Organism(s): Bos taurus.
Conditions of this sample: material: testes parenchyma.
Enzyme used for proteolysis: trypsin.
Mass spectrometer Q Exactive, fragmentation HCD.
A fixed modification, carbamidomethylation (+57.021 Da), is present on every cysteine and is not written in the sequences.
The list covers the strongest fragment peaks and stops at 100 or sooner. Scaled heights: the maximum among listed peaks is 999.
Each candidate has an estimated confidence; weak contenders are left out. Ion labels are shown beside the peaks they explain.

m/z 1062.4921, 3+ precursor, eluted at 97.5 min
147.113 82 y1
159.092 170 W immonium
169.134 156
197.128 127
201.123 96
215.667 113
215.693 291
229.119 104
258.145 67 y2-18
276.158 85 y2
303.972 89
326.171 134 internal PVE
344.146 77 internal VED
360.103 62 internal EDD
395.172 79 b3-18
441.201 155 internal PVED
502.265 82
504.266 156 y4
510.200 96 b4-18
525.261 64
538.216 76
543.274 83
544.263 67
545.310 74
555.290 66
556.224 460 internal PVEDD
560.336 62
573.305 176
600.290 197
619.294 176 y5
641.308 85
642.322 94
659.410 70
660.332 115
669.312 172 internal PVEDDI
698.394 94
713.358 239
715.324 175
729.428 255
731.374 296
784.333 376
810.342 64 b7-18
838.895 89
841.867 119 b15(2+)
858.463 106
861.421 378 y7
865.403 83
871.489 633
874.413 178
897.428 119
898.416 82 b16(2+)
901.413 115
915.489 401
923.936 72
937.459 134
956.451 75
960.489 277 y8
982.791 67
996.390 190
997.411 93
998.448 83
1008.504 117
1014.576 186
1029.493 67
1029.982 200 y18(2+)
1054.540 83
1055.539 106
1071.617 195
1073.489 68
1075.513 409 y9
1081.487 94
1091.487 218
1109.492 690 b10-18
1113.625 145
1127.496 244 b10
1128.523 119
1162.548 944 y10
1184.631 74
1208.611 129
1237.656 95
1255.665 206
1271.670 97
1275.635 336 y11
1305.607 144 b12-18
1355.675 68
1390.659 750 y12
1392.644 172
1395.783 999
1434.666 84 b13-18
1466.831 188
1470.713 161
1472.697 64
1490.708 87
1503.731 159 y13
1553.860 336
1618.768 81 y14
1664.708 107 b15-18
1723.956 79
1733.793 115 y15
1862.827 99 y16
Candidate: EPWDGKDGELPVEDDIDLSDVELDDLEK, probability 0.99
Modified residues: none; Formula: C137H209N31O56; Backbone bonds with an ion: 15 of 27; Precursor neutral mass: 3184.454 Da